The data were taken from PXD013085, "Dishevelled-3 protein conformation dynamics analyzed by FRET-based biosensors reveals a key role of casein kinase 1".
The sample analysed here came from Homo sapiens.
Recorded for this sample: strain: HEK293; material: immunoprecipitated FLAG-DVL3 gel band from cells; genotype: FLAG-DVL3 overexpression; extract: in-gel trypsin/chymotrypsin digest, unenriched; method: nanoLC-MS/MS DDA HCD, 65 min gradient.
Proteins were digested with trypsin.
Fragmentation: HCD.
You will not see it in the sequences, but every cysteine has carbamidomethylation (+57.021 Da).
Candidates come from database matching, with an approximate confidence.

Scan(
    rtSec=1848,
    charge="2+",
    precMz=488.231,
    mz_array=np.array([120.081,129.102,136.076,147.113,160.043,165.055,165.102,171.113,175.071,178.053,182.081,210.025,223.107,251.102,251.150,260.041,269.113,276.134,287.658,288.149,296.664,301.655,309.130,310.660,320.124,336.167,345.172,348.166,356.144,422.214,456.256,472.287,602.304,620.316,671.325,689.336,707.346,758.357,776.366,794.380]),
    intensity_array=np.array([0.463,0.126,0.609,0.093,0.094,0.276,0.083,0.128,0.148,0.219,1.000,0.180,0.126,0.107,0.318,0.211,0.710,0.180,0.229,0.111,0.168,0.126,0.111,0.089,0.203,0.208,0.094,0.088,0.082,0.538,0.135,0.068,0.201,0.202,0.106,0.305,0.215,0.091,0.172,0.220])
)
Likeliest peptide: GIHNSIGDY
Assignment confidence: 0.45
Runners-up: none found
Measured neutral mass: 974.447 Da
Explained peaks: 136.076 = Imm-Y; 171.113 = b2; 182.081 = y1; 422.214 = b4; 776.366 = b8-18; 794.380 = b8